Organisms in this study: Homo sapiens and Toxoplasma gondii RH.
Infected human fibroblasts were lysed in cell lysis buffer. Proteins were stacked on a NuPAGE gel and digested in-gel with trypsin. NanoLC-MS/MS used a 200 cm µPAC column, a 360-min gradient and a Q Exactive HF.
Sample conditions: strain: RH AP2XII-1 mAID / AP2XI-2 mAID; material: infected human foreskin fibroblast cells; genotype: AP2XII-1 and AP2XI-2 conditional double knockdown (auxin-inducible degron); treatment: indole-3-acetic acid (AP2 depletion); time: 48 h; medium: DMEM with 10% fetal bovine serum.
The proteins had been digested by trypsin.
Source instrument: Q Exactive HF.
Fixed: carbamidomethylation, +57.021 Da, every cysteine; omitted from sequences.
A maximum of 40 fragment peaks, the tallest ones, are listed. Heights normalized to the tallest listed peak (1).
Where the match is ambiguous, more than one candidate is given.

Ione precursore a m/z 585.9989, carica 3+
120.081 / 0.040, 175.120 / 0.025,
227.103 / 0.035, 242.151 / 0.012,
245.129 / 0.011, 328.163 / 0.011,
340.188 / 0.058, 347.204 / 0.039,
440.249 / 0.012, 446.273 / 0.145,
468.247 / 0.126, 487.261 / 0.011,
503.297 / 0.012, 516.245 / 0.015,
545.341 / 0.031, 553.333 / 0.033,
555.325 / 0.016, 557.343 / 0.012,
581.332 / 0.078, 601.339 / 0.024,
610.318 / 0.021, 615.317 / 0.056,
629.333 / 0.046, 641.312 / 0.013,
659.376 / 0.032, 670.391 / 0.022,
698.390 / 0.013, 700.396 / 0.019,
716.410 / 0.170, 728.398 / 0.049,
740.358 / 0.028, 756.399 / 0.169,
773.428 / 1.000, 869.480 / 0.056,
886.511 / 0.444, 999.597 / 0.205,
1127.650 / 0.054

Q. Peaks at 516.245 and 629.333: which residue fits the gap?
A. The residue mass of leucine or isoleucine (L/I) is 113.084, which matches the gap of 113.088.

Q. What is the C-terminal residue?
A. The residue is arginine (R).

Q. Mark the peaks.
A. y1+ +R (175.120) | y3+ +TA (347.204) | y4+ +V (446.273) | y5+ +V (545.341) | y7+ +GN (716.410) | y8+ +G (773.428) | y9+ +I (886.511) | y10+ +I (999.597) | y11+ +Q (1127.650) | b5+ (516.245) | b6+ +L (629.333) | y7-H2O+ (698.390) | y8-NH3+ (756.399) | y9-NH3+ (869.480) | y11-H2O++ (555.325) | b7-NH3+ (740.358) | a6+ (601.339) | internal PE (227.103) | internal LQ (242.151) | internal FP (245.129) | internal GGNV (328.163) | internal PEL (340.188) | internal PELQ (468.247) | internal PELQI (581.332) | Imm-F (120.081)

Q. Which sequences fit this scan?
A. AAFPELQIIGGNVVTAR 0.99